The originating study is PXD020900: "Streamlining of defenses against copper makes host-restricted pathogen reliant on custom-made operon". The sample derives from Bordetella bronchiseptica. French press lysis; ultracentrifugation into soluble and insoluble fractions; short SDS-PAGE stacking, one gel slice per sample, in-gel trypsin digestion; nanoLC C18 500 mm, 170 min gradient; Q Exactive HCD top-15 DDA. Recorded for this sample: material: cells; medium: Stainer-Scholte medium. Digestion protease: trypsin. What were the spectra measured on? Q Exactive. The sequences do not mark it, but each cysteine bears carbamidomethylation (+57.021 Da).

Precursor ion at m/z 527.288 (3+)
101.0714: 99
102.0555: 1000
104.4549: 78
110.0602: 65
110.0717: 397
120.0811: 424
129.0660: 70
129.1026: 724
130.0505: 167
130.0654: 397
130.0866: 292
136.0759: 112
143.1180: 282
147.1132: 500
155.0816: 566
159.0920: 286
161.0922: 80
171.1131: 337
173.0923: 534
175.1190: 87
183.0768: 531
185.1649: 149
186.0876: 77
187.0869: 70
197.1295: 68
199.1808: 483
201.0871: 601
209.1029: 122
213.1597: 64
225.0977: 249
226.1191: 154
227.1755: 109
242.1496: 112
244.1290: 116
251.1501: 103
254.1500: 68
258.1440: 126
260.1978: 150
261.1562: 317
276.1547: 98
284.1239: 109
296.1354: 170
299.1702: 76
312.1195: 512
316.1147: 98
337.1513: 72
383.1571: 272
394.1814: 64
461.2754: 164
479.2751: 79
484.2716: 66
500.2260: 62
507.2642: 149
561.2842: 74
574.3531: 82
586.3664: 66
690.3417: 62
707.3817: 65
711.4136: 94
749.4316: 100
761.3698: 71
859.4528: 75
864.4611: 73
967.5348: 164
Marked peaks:
* 147.1132 = y1 +K
* 261.1562 = y2 +N
* 461.2754 = y4 +TV
* 574.3531 = y5 +I
* 711.4136 = y6 +H
* 967.5348 = y9 +GQA
* 484.2716 = y9++
* 201.0871 = b2 +EA
* 129.1026 = y1-H2O
* 130.0866 = y1-NH3
* 244.1290 = y2-NH3
* 183.0768 = b2-H2O
* 312.1195 = b3-H2O
* 383.1571 = b4-H2O
* 102.0555 = a1
* 173.0923 = a2
* 143.1180 = int AV-CO
* 171.1131 = int AV
* 185.1649 = int VL-CO
* 186.0876 = int GQ
* 209.1029 = int AH
* 213.1597 = int VL
* 251.1501 = int HI
* 299.1702 = int LGQ
* 394.1814 = int GQAH
* 101.0714 = Imm-Q
* 110.0717 = Imm-H
First choice: EAEAVLGQAHITVNK
ID confidence: 99%
Next best: none found
Modifications: none | Calculated mass: 1578.8366 Da | Explained intensity: 59% | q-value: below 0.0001 | Organism: Bordetella bronchiseptica | Order not fixed by the main ion series: E1-A2, E3-L6, G7-A9, T12-V13